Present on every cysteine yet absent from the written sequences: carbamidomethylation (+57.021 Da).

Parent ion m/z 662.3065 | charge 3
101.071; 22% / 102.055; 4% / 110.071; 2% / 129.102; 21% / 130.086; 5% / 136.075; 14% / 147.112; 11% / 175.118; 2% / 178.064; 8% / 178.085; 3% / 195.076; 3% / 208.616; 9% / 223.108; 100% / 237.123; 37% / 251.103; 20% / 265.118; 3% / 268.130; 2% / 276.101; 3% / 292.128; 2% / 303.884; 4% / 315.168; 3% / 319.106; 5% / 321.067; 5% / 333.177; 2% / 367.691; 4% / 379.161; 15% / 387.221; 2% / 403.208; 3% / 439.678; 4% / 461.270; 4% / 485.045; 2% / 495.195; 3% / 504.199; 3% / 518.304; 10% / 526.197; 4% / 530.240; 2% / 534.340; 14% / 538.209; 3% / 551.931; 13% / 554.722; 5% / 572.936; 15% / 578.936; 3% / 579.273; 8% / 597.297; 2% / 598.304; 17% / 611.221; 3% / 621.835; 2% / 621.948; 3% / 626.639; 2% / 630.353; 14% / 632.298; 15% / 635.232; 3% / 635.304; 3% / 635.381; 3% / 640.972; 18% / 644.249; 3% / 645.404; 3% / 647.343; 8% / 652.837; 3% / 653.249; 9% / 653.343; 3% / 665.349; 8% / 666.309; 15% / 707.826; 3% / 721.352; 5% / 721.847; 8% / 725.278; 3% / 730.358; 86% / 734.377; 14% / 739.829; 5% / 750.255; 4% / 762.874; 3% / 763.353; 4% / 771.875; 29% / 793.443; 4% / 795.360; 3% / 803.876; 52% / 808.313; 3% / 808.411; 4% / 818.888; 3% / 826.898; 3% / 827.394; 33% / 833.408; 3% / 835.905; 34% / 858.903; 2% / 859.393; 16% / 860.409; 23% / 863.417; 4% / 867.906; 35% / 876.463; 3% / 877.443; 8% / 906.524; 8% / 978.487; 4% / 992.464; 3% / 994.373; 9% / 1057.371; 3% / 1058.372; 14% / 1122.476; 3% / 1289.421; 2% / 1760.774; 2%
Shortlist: {"SYQM[+15.9949]PVRDEESESQRK": "firm, 99%"}
Modified residues: oxidation on M4
Monoisotopic mass: 1983.8956 Da
Intensity explained: 61%
Bond coverage: 10 of 15
From protein: Protein phosphatase 1 regulatory subunit 12C (PPP1R12C, Q9BZL4)
Location: 532-547
Taxon: Homo sapiens
Measured neutral mass: 1983.898 Da
Order not shown by the fragments: S1-Y2, P5-V6, R7-D8, S13-R15
Annotation:
101.07 immonium Q
102.06 immonium E
129.10 y1-H2O+
130.09 y1-NH3+
136.08 immonium Y
147.11 y1+
223.11 a2+
251.10 b2+
276.10 QM[+15.9949] internal
292.13 YQ internal
315.17 y5-H2O++
367.69 y6++
379.16 b3+
518.30 y4+
526.20 b4+
578.94 y14+++
597.30 PVRDE internal
632.30 y10++
640.97 prec-CH4SO+++
647.34 y5+
721.35 y12-H2O++
721.85 y12-NH3++
730.36 y12++
734.38 y6+
771.88 y13-CH4SO++
795.36 y13-NH3++
803.88 y13++
835.91 y14-CH4SO++
858.90 y14-H2O++
859.39 y14-NH3++
860.41 b7-H2O+
863.42 y7+
867.91 y14++
992.46 y8+
1122.48 b9+

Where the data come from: Sample organism: Homo sapiens. Sample conditions: material: right atrium biopsy; clinical group: mitral valve regurgitation; fraction: 6. Proteolysis: trypsin. Spectra were recorded on Q Exactive using HCD fragmentation.